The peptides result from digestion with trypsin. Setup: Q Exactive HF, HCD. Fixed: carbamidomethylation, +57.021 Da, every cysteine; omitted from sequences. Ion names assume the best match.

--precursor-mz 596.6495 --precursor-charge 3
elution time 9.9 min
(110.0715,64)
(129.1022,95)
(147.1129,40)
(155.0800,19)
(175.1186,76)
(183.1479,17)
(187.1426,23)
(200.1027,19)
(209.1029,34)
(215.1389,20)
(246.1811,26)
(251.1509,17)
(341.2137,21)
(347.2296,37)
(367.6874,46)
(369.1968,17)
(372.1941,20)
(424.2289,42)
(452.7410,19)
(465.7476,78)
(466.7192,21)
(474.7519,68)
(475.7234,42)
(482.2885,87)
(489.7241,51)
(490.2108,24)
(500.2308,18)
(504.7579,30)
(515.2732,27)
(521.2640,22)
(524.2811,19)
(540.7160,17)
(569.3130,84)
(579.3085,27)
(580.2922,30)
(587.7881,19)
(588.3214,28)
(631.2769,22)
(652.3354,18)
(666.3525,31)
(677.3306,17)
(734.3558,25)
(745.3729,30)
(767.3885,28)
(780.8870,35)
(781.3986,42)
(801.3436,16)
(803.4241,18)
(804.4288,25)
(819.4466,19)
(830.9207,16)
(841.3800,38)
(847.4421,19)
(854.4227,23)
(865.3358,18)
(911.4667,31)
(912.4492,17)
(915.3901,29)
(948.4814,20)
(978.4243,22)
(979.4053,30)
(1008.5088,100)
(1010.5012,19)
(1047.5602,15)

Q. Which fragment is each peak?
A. 1008.51 -> y10, 175.12 -> y1, 110.07 -> H immonium, 780.89 -> y15^2, 666.35 -> y6, 911.47 -> y9, 745.37 -> y14^2, 504.76 -> y10^2, 854.42 -> y8, 652.34 -> b6

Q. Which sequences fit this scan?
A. {"KVAHSEKPGSTSAVSFR": "99%"}

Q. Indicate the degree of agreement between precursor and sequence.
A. By calculation the m/z is 596.6515, which means an error of -3.3 ppm.

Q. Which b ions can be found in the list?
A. b6.

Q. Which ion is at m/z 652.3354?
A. At m/z 652.3354: b6, corresponding to the first 6 residues (KVAHSE), charge 1+.